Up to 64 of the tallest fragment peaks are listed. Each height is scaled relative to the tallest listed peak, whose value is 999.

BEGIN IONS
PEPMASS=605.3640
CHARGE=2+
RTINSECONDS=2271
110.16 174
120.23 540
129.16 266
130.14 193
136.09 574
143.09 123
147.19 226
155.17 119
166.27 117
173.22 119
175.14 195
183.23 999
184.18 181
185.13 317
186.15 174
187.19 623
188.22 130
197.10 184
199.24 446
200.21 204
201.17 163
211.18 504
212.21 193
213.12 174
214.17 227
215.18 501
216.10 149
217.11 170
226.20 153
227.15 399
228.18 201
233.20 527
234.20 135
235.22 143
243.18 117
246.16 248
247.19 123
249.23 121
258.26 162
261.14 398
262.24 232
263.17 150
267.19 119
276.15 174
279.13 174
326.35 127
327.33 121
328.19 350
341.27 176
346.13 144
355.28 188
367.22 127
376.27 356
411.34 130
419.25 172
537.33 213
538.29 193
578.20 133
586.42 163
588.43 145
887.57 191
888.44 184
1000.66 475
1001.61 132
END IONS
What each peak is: {"175.14": "y1", "183.23": "a2", "211.18": "b2", "246.16": "y2", "411.34": "b4"}
Plausible peptides:
#1 PILSLTPIEAR | 30%
#2 PENKAILPISK | 10%
#3 other | 60%
Measured neutral mass: 1208.713 Da

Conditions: The material is from Apis mellifera. Sample conditions: material: hemocytes; extract: cell-surface tryptic shaving peptides. Protein cleavage by trypsin. The mass spectrometer used was Orbitrap Exploris 240, with HCD as the fragmentation method. Fragment tolerance: 0.5 m/z.